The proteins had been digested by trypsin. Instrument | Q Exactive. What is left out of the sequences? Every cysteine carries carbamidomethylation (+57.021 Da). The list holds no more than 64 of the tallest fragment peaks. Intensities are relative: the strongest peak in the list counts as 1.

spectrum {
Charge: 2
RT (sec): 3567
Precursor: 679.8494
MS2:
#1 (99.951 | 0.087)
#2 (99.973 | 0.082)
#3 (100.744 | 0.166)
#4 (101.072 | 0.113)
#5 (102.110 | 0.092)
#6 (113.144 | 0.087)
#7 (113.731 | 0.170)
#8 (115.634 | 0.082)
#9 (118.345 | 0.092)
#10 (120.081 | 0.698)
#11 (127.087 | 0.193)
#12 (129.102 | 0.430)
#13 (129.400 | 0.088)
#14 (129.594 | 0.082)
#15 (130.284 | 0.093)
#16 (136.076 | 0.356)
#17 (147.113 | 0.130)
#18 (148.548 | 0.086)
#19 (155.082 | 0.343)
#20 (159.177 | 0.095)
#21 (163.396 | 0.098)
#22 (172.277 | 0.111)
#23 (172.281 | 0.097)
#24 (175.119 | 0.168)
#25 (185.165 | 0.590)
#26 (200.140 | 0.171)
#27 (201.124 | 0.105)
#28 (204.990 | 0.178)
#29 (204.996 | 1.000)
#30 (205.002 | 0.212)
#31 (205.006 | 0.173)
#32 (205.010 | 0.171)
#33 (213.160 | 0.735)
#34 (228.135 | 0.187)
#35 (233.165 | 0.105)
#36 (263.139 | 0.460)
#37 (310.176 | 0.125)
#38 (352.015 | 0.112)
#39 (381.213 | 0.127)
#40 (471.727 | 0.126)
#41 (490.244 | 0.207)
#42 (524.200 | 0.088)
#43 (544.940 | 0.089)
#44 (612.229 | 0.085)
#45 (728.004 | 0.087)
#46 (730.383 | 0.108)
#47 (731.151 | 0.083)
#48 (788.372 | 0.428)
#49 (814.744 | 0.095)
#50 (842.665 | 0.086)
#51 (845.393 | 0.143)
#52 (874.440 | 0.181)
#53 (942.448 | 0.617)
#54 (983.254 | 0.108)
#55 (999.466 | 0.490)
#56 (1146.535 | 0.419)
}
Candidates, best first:
- VLFGPGPSNPSMR (confidence 0.99)
Modified residues: none
Error: +2.2 ppm
Matched intensity: 39%
Bonds covered: 7 of 12
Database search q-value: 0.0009
Peaks accounted for: 120.081 = imm(F), 175.119 = y1, 185.165 = a2, 213.160 = b2, 471.727 = y9(2+), 490.244 = y4, 788.372 = y7, 845.393 = y8, 942.448 = y9, 999.466 = y10, 1146.535 = y11